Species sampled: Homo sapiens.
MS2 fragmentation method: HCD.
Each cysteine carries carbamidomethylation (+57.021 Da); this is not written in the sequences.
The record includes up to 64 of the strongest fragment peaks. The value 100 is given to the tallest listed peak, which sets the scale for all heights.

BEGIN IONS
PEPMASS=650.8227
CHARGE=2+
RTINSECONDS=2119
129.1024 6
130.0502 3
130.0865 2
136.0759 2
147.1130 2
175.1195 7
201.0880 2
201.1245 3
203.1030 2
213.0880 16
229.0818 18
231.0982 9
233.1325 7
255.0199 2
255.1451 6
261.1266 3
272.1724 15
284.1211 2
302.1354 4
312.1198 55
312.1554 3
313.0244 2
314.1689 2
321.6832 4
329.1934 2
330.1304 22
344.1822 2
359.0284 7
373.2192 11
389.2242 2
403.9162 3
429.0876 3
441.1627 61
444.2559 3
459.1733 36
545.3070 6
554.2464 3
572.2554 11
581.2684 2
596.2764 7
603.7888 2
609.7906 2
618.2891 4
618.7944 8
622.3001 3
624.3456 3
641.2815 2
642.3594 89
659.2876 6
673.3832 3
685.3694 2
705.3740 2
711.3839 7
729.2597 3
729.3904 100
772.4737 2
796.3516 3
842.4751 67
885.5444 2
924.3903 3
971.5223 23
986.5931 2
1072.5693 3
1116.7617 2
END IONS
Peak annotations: y(1) 175.1195; a(2) 201.0880; int LS 201.1245; int ET-CO 203.1030; int ET-H2O 213.0880; b(2) 229.0818; int ET 231.0982; y(2)-NH3 255.1451; y(2) 272.1724; a(3) 302.1354; b(3)-H2O 312.1198; y(6)^2 321.6832; b(3) 330.1304; int TEL 344.1822; y(3) 373.2192; b(4)-H2O 441.1627; y(4) 444.2559; b(4) 459.1733; y(5) 545.3070; b(5)-H2O 554.2464; b(5) 572.2554; y(6)-H2O 624.3456; b(6)-H2O 641.2815; y(6) 642.3594; b(6) 659.2876; y(7)-H2O 711.3839; y(7) 729.3904; y(8) 842.4751; y(9) 971.5223; y(10) 1072.5693
What it could be:
- [Acetyl]-GETELSPTATPR, probability 0.99
PTMs: acetylation on the N-terminus; Elemental formula: C54H89N15O22; Monoisotopic mass: 1299.6307 Da; Backbone bonds with an ion: 10 of 11; Order taken from the database: G1-E2